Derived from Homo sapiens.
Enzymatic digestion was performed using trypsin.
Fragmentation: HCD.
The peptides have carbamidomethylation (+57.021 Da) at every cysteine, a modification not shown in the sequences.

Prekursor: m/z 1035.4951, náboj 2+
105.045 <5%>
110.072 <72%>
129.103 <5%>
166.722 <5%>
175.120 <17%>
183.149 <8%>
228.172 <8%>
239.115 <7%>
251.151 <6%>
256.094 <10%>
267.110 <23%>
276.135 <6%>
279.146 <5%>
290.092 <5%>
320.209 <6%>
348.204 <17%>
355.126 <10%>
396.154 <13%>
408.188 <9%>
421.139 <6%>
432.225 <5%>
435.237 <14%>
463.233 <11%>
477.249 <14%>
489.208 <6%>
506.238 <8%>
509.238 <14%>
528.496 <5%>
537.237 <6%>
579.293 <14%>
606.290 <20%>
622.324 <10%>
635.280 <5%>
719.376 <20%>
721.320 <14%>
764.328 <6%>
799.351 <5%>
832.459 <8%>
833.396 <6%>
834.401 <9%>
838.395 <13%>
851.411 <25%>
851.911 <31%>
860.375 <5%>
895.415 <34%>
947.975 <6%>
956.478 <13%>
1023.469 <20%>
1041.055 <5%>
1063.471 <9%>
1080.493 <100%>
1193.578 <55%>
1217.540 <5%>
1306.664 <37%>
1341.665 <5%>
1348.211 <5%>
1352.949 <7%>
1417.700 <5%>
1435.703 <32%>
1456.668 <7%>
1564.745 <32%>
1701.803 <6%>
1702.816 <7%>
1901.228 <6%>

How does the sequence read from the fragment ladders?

The 2+ precursor at m/z 1035.4951 corresponds to a neutral mass of 2068.976 Da.

The y-ion series, read from the C-terminus, with a start of 19.018 (water plus a proton):
y1 175.120: +156.102 = R
y3 432.225: +257.105 = a gap that could be A + W, or E + Q
y4 579.293: +147.068 = F
y6 838.395: +259.102 = a gap that could be C(+57.02) + V, or M + Q
y7 895.415: +57.020 = G
y8 1023.469: +128.054 = Q
y9 1080.493: +57.024 = G
y10 1193.578: +113.085 = L/I
y11 1306.664: +113.086 = L/I
y12 1435.703: +129.039 = E
y13 1564.745: +129.042 = E
y14 1701.803: +137.058 = H
Last y -> MH+ (whole peptide): 368.18 = residues left unassigned

The b series goes from the N-terminus, and its starting value is a proton (1.007):
b 256.094: +255.087 = residues left unassigned
b 506.238: +250.144 = a gap that could be H + L/I
b 635.280: +129.042 = E
b 764.328: +129.048 = E

Across the two ladders, b 256.094 to the complement of y 1701.803: 113.09 = L/I

These singly charged ions give only part of the sequence: [255.087]LHEELLGQG[259.102]F[257.105]R. Leu and Ile weigh the same, so both are written L.

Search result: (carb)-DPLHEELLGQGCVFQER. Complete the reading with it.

255.087: (carb)-DP, 255.086 by calculation
259.102: C(cam)V, 259.099 by calculation
257.105: QE, 257.101 by calculation
Calculated mass 2068.964 Da; observed 2068.976 Da.

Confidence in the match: confident
Peak labels: 1080.493 y9; 110.072 Imm-H; 1193.578 y10; 1306.664 y11; 895.415 y7; 1564.745 y13; 1435.703 y12; 851.911 y14++ iso1; 851.411 y14++; 267.110 int. HE; 719.376 int. PLHEEL; 1023.469 y8; 606.290 int. PLHEE; 348.204 int. PLH; 175.120 y1; 579.293 y4; 509.238 int. LHEE; 477.249 int. PLHE; 956.478 y16++; 396.154 int. HEE; 838.395 y6; 256.094 b2; 1063.471 y9-NH3; 506.238 b4; 1702.816 y14 iso1; 239.115 int. HE-CO; 764.328 b6; 251.151 int. LH; 276.135 int. FQ; 947.975 y16-NH3++; 1701.803 y14; 635.280 b5; 1417.700 y12-H2O; 432.225 y3